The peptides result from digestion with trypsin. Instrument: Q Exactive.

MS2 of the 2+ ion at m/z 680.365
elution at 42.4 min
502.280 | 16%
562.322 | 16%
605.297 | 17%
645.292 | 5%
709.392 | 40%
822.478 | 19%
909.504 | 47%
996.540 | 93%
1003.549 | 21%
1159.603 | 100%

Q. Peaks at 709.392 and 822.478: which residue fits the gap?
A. Peak-to-peak difference 113.086; matches leucine or isoleucine (L/I), residue mass 113.084.

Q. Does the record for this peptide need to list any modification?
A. Nope.

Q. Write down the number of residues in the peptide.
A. The peptide is 12 residues long.

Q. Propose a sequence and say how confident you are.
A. SLYSSLFNSITK [0.99]

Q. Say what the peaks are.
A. 562.322 (y5+), 709.392 (y6+), 822.478 (y7+), 909.504 (y8+), 996.540 (y9+), 1159.603 (y10+)

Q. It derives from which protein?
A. PsbQ-like protein 3, chloroplastic (PQL3, Q2V4B2), residues 145 to 156 (other genes whose proteins hold it: 2).

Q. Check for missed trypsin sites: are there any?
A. No.